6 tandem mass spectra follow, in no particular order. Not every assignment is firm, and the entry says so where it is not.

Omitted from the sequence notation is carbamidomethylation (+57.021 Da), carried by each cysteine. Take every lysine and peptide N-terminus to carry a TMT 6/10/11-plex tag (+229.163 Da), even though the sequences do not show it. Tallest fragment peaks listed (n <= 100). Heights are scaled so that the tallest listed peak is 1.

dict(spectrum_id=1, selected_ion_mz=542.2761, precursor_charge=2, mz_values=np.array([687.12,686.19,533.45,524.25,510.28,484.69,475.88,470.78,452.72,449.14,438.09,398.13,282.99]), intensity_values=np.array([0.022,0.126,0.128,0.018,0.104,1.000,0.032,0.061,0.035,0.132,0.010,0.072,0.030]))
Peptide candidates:
  AHTM[Oxidation]PNAP (confident)
Chemical formula: C43[13C]4H75N12[15N]O14S
Monoisotopic mass: 1082.5382 Da
Source protein: Ammonia transport outward protein 3 (ATO3, Q12359)
Identified fragments: 282.99 [y3-H2O], 398.13 [y4], 438.09 [b2], 449.14 [b6(2+)], 484.69 [b7(2+)], 533.45 [parent-H2O(2+)], 686.19 [b4], 687.12 [b4+i]

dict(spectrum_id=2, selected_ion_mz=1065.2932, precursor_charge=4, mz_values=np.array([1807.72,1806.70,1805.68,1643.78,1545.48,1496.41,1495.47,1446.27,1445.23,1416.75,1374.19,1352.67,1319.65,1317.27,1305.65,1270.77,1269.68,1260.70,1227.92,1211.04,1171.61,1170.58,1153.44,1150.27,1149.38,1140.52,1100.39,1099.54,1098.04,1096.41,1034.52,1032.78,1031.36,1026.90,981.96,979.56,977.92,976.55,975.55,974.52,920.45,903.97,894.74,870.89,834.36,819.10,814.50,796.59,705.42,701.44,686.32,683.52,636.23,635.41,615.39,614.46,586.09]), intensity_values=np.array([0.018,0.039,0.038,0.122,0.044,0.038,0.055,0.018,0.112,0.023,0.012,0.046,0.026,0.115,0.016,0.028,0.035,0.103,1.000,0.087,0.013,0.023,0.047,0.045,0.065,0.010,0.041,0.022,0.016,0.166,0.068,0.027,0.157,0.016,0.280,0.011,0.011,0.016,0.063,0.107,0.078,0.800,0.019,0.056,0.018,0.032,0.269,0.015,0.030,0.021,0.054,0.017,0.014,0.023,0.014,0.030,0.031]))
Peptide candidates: unidentified

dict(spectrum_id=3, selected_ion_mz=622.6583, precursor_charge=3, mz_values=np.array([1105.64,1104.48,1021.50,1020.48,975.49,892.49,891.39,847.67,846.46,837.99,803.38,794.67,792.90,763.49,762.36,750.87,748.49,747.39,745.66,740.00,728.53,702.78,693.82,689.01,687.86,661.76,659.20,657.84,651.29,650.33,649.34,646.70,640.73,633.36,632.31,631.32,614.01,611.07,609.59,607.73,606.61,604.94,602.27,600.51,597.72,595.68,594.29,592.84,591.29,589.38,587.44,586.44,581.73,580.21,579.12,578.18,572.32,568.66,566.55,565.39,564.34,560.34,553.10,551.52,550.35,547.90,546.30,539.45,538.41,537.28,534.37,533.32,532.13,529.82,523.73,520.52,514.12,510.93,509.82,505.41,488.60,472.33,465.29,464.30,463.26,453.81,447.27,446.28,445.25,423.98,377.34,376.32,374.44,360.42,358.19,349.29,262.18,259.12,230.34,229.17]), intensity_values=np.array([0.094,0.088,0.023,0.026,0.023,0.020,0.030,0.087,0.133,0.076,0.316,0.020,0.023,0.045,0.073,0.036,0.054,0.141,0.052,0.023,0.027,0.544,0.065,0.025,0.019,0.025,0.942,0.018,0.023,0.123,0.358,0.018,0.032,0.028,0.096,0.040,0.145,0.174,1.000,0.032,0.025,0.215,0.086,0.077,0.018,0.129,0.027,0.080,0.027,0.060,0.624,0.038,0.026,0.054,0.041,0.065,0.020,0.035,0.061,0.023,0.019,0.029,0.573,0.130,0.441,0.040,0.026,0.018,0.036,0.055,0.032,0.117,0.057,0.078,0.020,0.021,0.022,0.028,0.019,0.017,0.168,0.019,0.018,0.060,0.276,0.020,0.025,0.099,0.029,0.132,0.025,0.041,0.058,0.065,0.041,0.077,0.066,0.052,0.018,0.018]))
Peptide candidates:
  FCPIVEEIVSNSSR (confident)
Chemical formula: C78[13C]4H133N20[15N]O26S
Monoisotopic mass: 1864.9556 Da
Source protein: Condensin complex subunit 1 (YCS4, Q06156)
Identified fragments: 262.18 [y2], 423.98 [b5(2+)], 445.25 [y4-H2O], 446.28 [y8(2+)], 463.26 [y4], 464.30 [y4+i], 510.93 [y9(2+)], 533.32 [y5-NH3], 534.37 [y5-NH3+i], 537.28 [b2], 550.35 [y5], 551.52 [y5+i], 553.10 [b7(2+)], 560.34 [y10(2+)], 609.59 [b8(2+)], 631.32 [y6-H2O], 632.31 [y6-NH3], 633.36 [y6-NH3+i], 649.34 [y6], 650.33 [y6+i], 659.20 [b9(2+)], 702.78 [b10(2+)], 747.39 [b4], 748.49 [b4+i], 762.36 [y7], 763.49 [y7+i], 803.38 [b12(2+)], 846.46 [b5 or b13(2+)], 891.39 [y8], 892.49 [y8+i], 975.49 [b6], 1020.48 [y9], 1104.48 [b7]

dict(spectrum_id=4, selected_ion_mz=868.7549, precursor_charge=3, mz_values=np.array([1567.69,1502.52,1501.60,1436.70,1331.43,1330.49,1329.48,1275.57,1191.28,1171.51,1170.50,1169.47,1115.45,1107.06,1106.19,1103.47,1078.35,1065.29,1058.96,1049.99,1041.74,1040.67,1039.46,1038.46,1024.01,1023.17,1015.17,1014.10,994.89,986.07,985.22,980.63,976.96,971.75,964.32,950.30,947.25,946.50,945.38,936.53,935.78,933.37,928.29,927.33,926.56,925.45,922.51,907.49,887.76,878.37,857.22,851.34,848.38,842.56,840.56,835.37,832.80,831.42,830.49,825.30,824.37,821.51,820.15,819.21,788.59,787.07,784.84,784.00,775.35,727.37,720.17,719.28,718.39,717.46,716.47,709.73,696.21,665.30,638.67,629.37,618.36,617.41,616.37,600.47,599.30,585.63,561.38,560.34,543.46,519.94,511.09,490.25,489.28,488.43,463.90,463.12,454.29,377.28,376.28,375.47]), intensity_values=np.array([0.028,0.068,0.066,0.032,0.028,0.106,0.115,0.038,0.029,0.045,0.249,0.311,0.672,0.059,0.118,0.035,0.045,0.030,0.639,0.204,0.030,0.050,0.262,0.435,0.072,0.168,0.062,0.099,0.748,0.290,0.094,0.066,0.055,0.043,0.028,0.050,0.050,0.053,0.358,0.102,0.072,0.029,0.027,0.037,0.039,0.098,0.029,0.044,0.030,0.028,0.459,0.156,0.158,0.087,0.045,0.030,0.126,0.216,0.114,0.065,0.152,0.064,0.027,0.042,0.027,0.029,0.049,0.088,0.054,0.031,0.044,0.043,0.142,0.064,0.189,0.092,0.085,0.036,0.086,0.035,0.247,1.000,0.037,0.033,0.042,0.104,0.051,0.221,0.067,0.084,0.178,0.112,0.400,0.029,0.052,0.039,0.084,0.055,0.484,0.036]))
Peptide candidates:
  DMGYQTLMCGDGTNDVGALK (confident)
Chemical formula: C103[13C]8H180N26[15N]2O37S3
Monoisotopic mass: 2603.2435 Da
Source protein: Endoplasmic reticulum transmembrane helix translocase (SPF1, P39986)
Identified fragments: 376.28 [y1], 377.28 [y1+i], 489.28 [y2], 490.25 [y2+i], 519.94 [b7(2+)], 560.34 [y3], 561.38 [y3+i], 617.41 [y4], 618.36 [y4+i], 638.67 [y11(2+)], 696.21 [b4], 716.47 [y5], 717.46 [y5+i], 718.39 [y12(2+)], 784.00 [y13(2+)], 824.37 [b5], 825.30 [b5+i], 830.49 [b13(2+)], 831.42 [y6], 840.56 [y14(2+)], 878.37 [b14-H2O(2+)], 925.45 [b6], 926.56 [b6+i], 945.38 [y7 or b15(2+)], 994.89 [b16(2+)], 1014.10 [b17-H2O(2+)], 1023.17 [b17(2+)], 1038.46 [b7], 1039.46 [b7+i], 1106.19 [b19-H2O(2+)], 1115.45 [b19(2+)], 1169.47 [b8], 1170.50 [b8+i], 1275.57 [y11], 1329.48 [b9], 1330.49 [b9+i], 1501.60 [b11], 1502.52 [b11+i]

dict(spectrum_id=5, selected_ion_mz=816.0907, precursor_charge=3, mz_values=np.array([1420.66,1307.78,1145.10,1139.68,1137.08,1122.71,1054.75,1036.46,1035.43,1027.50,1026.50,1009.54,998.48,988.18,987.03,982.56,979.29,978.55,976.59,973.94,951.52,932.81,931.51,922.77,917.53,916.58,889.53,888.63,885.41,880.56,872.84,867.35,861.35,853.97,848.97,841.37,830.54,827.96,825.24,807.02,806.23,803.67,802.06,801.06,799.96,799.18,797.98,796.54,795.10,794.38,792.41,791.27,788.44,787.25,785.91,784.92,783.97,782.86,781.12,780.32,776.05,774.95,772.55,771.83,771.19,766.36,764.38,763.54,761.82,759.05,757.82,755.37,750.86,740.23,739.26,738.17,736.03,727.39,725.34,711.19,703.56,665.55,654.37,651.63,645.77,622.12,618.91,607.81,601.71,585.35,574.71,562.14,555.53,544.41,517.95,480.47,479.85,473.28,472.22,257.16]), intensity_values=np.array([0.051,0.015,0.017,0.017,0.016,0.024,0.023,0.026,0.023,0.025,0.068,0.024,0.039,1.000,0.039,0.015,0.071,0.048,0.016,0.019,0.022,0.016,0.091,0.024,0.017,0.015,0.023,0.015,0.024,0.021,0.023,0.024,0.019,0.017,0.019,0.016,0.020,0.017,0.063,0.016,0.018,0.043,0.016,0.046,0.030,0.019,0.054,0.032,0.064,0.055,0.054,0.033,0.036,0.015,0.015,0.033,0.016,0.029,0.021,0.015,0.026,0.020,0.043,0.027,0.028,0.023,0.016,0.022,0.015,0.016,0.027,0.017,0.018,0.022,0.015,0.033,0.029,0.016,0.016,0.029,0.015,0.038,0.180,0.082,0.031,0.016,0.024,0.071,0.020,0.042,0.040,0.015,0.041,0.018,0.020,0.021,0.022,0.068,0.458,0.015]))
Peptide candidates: no peptide assigned

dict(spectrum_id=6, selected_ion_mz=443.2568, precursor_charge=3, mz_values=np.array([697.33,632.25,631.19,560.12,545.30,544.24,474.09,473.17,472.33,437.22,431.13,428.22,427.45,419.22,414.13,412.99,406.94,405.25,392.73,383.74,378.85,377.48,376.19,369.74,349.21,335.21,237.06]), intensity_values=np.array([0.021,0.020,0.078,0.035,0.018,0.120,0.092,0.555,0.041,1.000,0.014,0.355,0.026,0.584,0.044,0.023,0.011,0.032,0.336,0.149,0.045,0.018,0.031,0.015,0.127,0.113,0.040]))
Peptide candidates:
  LGCHSAPK (confident)
Chemical formula: C52[13C]8H100N14[15N]2O15S
Monoisotopic mass: 1326.7484 Da
Source protein: Aspartate-semialdehyde dehydrogenase (HOM2, P13663)
Identified fragments: 237.06 [y2(2+)], 349.21 [b4(2+)], 376.19 [y1], 383.74 [b5-H2O(2+)], 392.73 [b5(2+)], 419.22 [b6-H2O(2+)], 428.22 [b6(2+)], 437.22 [parent-H2O(3+)], 473.17 [y2], 474.09 [y2+i], 544.24 [y3], 545.30 [y3+i], 560.12 [b3], 631.19 [y4], 632.25 [y4+i], 697.33 [b4]

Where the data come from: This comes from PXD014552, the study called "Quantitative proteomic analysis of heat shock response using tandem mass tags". Organism: Saccharomyces cerevisiae. Reduction (TCEP), alkylation (iodoacetamide), chloroform-methanol cleanup, trypsin digestion, Sep-Pak desalting, TMT 2-plex labelling, basic-pH C18 fractionation into super-fractions, nano-LC C18 on Orbitrap Fusion/Lumos with CID MS2 ion trap and SPS-HCD MS3 (multinotch). Low-resolution MS/MS; allow 0.5 m/z on fragment masses.